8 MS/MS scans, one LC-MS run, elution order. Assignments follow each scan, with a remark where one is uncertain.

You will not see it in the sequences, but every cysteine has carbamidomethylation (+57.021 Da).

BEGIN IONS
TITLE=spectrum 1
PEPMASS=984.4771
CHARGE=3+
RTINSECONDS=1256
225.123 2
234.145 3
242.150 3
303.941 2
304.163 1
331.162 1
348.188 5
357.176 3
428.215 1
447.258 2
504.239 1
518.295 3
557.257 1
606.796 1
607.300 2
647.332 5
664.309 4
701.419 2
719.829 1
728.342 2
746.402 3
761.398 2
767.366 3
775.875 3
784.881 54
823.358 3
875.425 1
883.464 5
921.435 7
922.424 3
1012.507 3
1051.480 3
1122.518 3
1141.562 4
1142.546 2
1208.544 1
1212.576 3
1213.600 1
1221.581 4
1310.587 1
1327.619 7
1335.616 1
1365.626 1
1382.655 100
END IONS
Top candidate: no reliable match
Measured neutral mass: 2950.409 Da

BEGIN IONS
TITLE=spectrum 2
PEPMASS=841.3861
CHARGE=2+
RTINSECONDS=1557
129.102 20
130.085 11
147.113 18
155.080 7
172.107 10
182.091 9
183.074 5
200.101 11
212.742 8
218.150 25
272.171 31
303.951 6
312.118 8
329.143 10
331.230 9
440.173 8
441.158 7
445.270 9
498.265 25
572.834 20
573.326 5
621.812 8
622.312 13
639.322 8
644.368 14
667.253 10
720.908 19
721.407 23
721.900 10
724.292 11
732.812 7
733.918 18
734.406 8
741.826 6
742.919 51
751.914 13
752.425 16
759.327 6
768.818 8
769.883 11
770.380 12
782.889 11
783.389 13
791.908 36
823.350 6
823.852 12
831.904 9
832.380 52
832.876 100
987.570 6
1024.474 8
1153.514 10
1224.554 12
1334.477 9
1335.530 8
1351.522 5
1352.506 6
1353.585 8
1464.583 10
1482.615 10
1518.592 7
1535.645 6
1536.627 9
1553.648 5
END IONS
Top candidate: QAEEAEEQSNVNLAK with a sodium ion in place of a proton (+21.982 Da) (unlocalised)
Assignment confidence: tentative
Other possibilities: none in contention
Measured neutral mass: 1680.758 Da
Ion assignments:
* 147.113 = y1
* 218.150 = y2
* 331.230 = y3
* 445.270 = y4
* 741.826 = y13^2
* 200.101 = b2
* 329.143 = b3
* 1351.522 = b12
* 1464.583 = b13
* 1535.645 = b14
* 129.102 = y1-H2O
* 130.085 = y1-NH3
* 732.812 = y13-H2O^2
* 182.091 = b2-H2O
* 183.074 = b2-NH3
* 312.118 = b3-NH3
* 1334.477 = b12-NH3
* 1518.592 = b14-NH3
* 172.107 = a2
* 832.380 = parent-H2O^2
* 832.876 = parent-NH3^2

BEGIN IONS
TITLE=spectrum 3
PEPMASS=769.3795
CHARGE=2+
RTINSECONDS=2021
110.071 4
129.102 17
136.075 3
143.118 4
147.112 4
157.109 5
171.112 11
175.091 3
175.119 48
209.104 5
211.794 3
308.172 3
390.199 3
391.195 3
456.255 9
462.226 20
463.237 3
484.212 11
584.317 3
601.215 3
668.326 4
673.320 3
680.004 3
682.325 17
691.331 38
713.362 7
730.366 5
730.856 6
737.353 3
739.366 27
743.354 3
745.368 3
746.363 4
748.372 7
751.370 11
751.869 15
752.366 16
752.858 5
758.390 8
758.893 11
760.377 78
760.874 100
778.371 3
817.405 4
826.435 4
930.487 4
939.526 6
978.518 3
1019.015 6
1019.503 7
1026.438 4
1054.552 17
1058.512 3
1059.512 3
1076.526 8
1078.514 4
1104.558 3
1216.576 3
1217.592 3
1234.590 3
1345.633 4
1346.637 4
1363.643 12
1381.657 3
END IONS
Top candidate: RVAEQELLDASER with a sodium ion in place of a proton (+21.982 Da) (unlocalised)
Assignment confidence: fairly confident
Other possibilities: none in contention
Protein: Myosin-4 (Myh4, Q5SX39)
Position in protein: 1704-1716
Measured neutral mass: 1536.744 Da
Ion assignments:
* 175.119 = y1
* 391.195 = y3
* 462.226 = y4
* 1381.657 = y12
* 691.331 = y12^2
* 456.255 = b4
* 584.317 = b5
* 713.362 = b6
* 826.435 = b7
* 939.526 = b8
* 1076.526 = b9
* 1234.590 = b11
* 1363.643 = b12
* 682.325 = b12^2
* 157.109 = y1-H2O
* 1058.512 = b9-H2O
* 1059.512 = b9-NH3
* 1216.576 = b11-H2O
* 1217.592 = b11-NH3
* 1345.633 = b12-H2O
* 1346.637 = b12-NH3
* 673.320 = b12-H2O^2
* 760.377 = parent-H2O^2
* 760.874 = parent-NH3^2
* 143.118 = int. VA-CO
* 171.112 = int. VA

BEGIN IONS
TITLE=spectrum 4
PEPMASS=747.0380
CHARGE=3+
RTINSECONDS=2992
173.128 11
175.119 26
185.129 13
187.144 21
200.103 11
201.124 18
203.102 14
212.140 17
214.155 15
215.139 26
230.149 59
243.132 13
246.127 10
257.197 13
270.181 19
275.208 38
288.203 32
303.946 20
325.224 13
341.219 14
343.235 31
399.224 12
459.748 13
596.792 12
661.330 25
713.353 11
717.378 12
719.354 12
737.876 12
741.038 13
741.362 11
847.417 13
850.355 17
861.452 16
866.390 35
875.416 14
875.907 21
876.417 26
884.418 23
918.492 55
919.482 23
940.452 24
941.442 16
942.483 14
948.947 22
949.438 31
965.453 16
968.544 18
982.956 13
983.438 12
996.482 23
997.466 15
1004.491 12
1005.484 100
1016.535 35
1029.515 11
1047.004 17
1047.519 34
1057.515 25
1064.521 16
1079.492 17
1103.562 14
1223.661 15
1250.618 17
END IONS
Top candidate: TKLEQQVDDLEGSLEQEKK + a sodium ion in place of a proton (+21.982 Da) (site open)
Assignment confidence: fairly confident
Other possibilities: none in contention
Measured neutral mass: 2238.092 Da
Ion assignments:
* 275.208 = y2
* 861.452 = y7
* 918.492 = y8
* 459.748 = y8^2
* 1047.519 = y9
* 884.418 = y15^2
* 948.947 = y16^2
* 1005.484 = y17^2
* 713.353 = y18^3
* 230.149 = b2
* 343.235 = b3
* 942.483 = b8
* 1079.492 = b9
* 596.792 = b10^2
* 982.956 = b17^2
* 1047.004 = b18^2
* 257.197 = y2-H2O
* 1029.515 = y9-H2O
* 875.416 = y15-H2O^2
* 875.907 = y15-NH3^2
* 996.482 = y17-H2O^2
* 212.140 = b2-H2O
* 325.224 = b3-H2O
* 741.038 = parent-H2O^3
* 741.362 = parent-NH3^3
* 173.128 = int. SL-CO
* 201.124 = int. SL
* 215.139 = int. LE-CO
* 243.132 = int. LE

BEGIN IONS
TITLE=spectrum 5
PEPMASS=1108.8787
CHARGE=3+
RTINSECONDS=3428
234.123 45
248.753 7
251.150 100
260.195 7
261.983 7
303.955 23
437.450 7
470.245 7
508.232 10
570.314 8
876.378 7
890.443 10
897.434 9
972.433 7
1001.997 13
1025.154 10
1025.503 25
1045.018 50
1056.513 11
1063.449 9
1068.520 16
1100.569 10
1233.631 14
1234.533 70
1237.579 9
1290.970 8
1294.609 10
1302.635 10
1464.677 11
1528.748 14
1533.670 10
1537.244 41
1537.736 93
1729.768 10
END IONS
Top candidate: LHPCLVNFHSLPEPERNYNLQMSGETLK with an M+1 precursor
Assignment confidence: tentative
Other possibilities: LHPCLVN[Deamidated]FHSLPEPERNYNLQMSGETLK (doubtful)
Measured neutral mass: 3323.614 Da (M+1 peak)
Ion assignments under the best match:
* 260.195 = y2
* 890.443 = y15^2
* 1302.635 = y22^2
* 1537.244 = y26^2
* 251.150 = b2
* 508.232 = b4
* 1528.748 = y26-NH3^2
* 470.245 = int. PCLV
* 1537.736 = y26^2 M+1

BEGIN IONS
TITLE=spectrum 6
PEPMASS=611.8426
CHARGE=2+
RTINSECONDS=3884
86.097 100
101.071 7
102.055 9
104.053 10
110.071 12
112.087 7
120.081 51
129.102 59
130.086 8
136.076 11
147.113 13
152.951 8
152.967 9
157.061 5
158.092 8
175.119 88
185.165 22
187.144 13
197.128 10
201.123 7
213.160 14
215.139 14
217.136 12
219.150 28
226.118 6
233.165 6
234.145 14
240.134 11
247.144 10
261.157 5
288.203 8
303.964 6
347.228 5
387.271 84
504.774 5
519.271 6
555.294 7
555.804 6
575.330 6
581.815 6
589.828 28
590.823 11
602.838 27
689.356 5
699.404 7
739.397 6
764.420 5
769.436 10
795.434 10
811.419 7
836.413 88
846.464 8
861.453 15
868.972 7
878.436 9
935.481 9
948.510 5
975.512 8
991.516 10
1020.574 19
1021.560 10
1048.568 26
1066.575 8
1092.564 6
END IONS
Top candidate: ITLSQVGDVLR + a sodium ion in place of a proton (+21.982 Da) (site open)
Assignment confidence: fairly confident
Other possibilities: none in contention
Protein: Myosin light chain 1/3, skeletal muscle isoform (Myl1, P05977)
Position in protein: 64-74
Measured neutral mass: 1221.671 Da
Ion assignments:
* 175.119 = y1
* 288.203 = y2
* 387.271 = y3
* 504.774 = y9^2
* 555.294 = y10^2
* 215.139 = b2
* 699.404 = b7
* 836.413 = b8
* 935.481 = b9
* 1048.568 = b10
* 158.092 = y1-NH3
* 878.436 = y8-NH3
* 991.516 = y9-NH3
* 1092.564 = y10-NH3
* 197.128 = b2-H2O
* 187.144 = a2
* 1020.574 = a10
* 602.838 = parent-H2O^2
* 185.165 = int. VL-CO
* 201.123 = int. LS
* 213.160 = int. VL
* 86.097 = L/I immonium
* 101.071 = Q immonium
* 112.087 = R-NH3 immonium

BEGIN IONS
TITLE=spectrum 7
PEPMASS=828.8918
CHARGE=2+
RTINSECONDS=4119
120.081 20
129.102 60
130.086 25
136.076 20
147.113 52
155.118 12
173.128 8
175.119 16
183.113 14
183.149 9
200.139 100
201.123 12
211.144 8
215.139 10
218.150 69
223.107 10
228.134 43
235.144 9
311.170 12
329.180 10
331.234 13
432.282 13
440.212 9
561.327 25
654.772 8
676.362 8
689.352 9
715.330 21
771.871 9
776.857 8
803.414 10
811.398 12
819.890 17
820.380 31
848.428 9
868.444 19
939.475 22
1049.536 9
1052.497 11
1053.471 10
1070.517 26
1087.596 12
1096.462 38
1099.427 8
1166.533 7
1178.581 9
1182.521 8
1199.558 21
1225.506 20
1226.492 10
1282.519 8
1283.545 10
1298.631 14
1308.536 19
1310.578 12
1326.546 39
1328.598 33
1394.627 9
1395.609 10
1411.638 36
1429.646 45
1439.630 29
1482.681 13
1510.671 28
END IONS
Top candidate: NLTEEMAGLDETIAK with a sodium ion in place of a proton (+21.982 Da); the site is not settled
Assignment confidence: fairly confident
Other possibilities: none in contention
Measured neutral mass: 1655.769 Da
Ion assignments:
* 147.113 = y1
* 218.150 = y2
* 331.234 = y3
* 432.282 = y4
* 561.327 = y5
* 868.444 = y8
* 939.475 = y9
* 1070.517 = y10
* 1199.558 = y11
* 1328.598 = y12
* 1429.646 = y13
* 715.330 = y13^2
* 771.871 = y14^2
* 228.134 = b2
* 329.180 = b3
* 1096.462 = b10
* 1225.506 = b11
* 1326.546 = b12
* 1439.630 = b13
* 1510.671 = b14
* 129.102 = y1-H2O
* 130.086 = y1-NH3
* 201.123 = y2-NH3
* 1052.497 = y10-H2O
* 1182.521 = y11-NH3
* 1310.578 = y12-H2O
* 1411.638 = y13-H2O
* 311.170 = b3-H2O
* 440.212 = b4-H2O
* 1308.536 = b12-H2O
* 200.139 = a2
* 1482.681 = a14
* 819.890 = parent-H2O^2
* 820.380 = parent-NH3^2
* 215.139 = int. LT

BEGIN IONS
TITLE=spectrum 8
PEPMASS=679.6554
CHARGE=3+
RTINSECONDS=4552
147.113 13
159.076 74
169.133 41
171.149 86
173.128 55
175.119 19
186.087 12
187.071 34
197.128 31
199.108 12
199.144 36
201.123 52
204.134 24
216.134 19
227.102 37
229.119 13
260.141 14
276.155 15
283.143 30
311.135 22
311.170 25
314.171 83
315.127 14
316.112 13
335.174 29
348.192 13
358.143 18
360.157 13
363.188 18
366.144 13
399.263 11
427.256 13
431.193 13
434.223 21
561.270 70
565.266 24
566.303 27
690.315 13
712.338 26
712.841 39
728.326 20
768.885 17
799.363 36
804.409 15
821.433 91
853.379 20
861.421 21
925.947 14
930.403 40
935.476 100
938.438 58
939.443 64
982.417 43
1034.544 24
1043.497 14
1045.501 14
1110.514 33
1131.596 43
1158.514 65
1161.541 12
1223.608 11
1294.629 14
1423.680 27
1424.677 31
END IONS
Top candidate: N[Deamidated]AENAIEALKEYEPEMGK
Assignment confidence: leaning
Other possibilities: NAENAIEALKEYEPEMGK with an M+1 precursor (doubtful)
Measured neutral mass: 2035.944 Da
Ion assignments under the best match:
* 147.113 = y1
* 204.134 = y2
* 335.174 = y3
* 561.270 = y5
* 690.315 = y6
* 853.379 = y7
* 982.417 = y8
* 1110.514 = y9
* 1223.608 = y10
* 1294.629 = y11
* 1423.680 = y12
* 712.338 = y12^2
* 768.885 = y13^2
* 804.409 = y14^2
* 861.421 = y15^2
* 925.947 = y16^2
* 187.071 = b2
* 316.112 = b3
* 159.076 = a2
* 314.171 = int. AIE
* 315.127 = int. AEN
* 358.143 = int. PEM
* 427.256 = int. IEAL
* 712.841 = y12^2 M+1
* 1424.677 = y12 M+1

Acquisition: Species sampled: Mus musculus. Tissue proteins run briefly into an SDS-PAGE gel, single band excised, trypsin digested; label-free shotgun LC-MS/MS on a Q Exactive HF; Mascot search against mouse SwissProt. Proteins were subjected to digestion with trypsin. Acquired on Q Exactive HF with HCD.